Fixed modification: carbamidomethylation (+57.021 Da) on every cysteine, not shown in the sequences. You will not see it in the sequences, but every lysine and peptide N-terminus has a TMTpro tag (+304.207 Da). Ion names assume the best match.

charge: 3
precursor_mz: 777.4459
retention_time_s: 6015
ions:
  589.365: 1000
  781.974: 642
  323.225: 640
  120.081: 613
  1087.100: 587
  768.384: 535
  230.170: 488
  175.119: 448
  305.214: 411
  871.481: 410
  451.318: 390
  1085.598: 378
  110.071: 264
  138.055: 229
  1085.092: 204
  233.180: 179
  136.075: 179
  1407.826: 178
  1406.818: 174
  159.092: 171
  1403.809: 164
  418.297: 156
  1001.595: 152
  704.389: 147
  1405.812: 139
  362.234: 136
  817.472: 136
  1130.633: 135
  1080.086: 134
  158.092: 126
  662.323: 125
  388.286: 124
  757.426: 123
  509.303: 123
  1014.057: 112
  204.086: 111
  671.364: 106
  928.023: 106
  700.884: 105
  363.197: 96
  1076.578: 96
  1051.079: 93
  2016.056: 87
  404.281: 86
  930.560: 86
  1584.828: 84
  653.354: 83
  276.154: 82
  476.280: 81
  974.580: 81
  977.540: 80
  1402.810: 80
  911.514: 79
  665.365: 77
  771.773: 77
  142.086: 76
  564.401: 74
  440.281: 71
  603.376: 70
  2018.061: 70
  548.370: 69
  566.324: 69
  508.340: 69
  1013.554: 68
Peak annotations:
y1 +R	175.119
y3 +TS	363.197
y4 +I	476.280
y5 +I	589.365
y6 +D	704.389
y7 +L	817.472
y8 +I	930.560
y9 +A	1001.595
y10 +E	1130.633
y11²⁺ +K	781.974
y14²⁺ +GSD	911.514
b1 +G	362.234
b2 +F	509.303
b3 +G	566.324
b4 +S	653.354
b5 +D	768.384
b7²⁺ +KE	665.365
b8²⁺ +A	700.884
b9²⁺ +I	757.426
b11²⁺ +LD	871.481
b12²⁺ +I	928.023
y1-NH3	158.092
p-NH3³⁺	771.773
immonium F	120.081
tag ion	305.214
Peptide: GFGSDKEAILDIITSR
Reliability: confident
Calculated monoisotopic mass: 2329.3139 Da
Matched intensity: 48%
Bond coverage: 14 of 15
Species: Homo sapiens
Observed mass: 2329.316 Da

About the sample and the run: Sample organism: Homo sapiens. Peptides were produced with trypsin as the protease. The fragmentation method was HCD, and the measurements were made on Orbitrap Exploris 480.